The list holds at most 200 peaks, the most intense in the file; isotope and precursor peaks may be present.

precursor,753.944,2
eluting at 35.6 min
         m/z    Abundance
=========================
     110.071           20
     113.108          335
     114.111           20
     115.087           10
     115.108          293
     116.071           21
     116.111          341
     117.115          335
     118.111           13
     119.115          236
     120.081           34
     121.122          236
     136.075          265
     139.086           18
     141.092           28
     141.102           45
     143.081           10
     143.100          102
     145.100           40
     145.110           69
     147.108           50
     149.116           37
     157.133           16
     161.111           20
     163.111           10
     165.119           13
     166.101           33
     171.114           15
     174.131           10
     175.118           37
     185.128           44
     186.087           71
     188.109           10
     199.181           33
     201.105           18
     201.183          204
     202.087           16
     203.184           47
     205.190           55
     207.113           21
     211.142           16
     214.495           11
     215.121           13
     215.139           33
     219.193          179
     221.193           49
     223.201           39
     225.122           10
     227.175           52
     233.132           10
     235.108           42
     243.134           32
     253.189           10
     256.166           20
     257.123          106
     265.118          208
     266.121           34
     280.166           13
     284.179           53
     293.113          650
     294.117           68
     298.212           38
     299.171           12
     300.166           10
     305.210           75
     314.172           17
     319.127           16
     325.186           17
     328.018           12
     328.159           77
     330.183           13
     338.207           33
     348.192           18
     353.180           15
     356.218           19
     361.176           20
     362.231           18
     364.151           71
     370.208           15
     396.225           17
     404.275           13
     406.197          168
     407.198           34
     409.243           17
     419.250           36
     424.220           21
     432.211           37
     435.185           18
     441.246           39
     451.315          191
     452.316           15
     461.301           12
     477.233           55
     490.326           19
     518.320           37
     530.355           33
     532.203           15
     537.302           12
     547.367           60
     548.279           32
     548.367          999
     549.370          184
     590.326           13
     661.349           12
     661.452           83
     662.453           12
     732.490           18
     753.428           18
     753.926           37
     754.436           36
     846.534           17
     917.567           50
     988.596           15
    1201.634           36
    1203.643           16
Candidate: YEILAANAIPK(+304.21) [0.99]
Modified residues: an iTRAQ 8-plex tag on K11 | Formula: C63[13C]7H115N16[15N]O19 | Intensity explained: 72% | Cleavages seen: 9 of 10 | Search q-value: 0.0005 | Observed mass: 1505.873 Da | Order not shown by the fragments: Y1-E2
Labelled peaks: y1 = 451.315 | y2 = 548.367 | y3 = 661.452 | y4 = 732.490 | y5 = 846.534 | y6 = 917.567 | y7 = 988.596 | b2 = 293.113 | b3 = 406.197 | b5 = 590.326 | b6 = 661.349 | y2-H2O = 530.355 | a2 = 265.118 | int. AA-CO = 115.087 | int. AA = 143.081 | int. LA-CO = 157.133 | int. LA = 185.128 | int. AN = 186.087 | int. IL-CO = 199.181 | int. IP = 211.142 | int. EI-CO = 215.139 | int. EI-H2O = 225.122 | int. IL = 227.175 | int. EI = 243.134 | int. LAA = 256.166 | int. AAN = 257.123 | int. ILA = 298.212 | int. NAI = 299.171 | int. AANA = 328.159 | int. EIL-H2O = 338.207 | int. EIL = 356.218 | int. LAAN = 370.208 | int. NAIP = 396.225 | immonium Y = 136.075 | cleaved tag = 305.210 | reporter = 113.108 | reporter = 114.111 | reporter = 115.108 | reporter = 116.111 | reporter = 117.115 | reporter = 118.111 | reporter = 119.115 | reporter = 121.122 | a2+i = 266.121 | b2+i = 294.117 | b3+i = 407.198 | y1+i = 452.316 | y2+i = 549.370 | y3+i = 662.453

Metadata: For digestion, trypsin was used. Instrument | Q Exactive.